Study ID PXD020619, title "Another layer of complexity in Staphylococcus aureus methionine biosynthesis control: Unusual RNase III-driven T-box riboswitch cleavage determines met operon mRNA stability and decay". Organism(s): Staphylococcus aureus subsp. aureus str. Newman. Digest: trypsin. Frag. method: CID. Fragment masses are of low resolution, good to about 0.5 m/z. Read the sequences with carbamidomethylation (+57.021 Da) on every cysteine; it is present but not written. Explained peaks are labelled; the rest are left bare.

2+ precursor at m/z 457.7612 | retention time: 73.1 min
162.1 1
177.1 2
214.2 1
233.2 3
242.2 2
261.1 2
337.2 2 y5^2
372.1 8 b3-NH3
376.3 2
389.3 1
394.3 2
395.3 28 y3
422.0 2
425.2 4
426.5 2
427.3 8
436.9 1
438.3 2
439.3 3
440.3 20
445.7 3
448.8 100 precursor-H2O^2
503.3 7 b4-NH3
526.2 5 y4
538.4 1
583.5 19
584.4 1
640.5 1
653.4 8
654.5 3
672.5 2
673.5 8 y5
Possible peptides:
1. QLFMPIR(+10): 95%
Modified residues: a heavy SILAC label on R7 | Chemical formula: C36[13C]6H69N7[15N]4O9S | Calculated monoisotopic mass: 913.5083 Da | Mass error: -0.5 ppm | Share of listed intensity explained: 62% | Cleavages seen: 3 of 6 | Protein match: Glutamate--tRNA ligase (gltX, A6QEI0) | Protein positions: 446-452 | Taxon: Staphylococcus aureus | Neutral mass: 913.508 Da | Stretches of unproven order: Q1-L2, P5-R7